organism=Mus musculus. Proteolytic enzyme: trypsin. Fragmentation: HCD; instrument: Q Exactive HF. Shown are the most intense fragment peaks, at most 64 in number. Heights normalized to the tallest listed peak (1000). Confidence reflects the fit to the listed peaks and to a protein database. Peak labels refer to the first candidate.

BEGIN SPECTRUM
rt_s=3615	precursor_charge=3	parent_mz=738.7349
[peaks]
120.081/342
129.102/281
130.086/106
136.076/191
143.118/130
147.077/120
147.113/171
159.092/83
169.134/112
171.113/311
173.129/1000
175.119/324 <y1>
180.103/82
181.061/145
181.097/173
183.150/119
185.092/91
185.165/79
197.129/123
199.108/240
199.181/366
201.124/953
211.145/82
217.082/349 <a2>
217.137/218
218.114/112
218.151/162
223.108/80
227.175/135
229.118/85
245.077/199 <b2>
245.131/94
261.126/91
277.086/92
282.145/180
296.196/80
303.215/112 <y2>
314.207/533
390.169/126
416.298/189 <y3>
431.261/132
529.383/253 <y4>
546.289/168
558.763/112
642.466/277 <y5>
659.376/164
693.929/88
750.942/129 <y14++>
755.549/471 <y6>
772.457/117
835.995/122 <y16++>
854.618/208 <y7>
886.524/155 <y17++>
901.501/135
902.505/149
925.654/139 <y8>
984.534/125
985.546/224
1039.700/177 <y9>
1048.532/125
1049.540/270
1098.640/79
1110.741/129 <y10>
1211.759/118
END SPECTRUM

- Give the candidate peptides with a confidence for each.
  DEPTTGLDSSTANAVLLLLKR
Confidence in the match: 99%

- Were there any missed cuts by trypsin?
  Total missed: 1 (after K20).

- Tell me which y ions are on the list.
  y1, y2, y3, y4, y5, y6, y7, y8, y9, y10, y14, y16 and y17.

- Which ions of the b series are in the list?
  b2.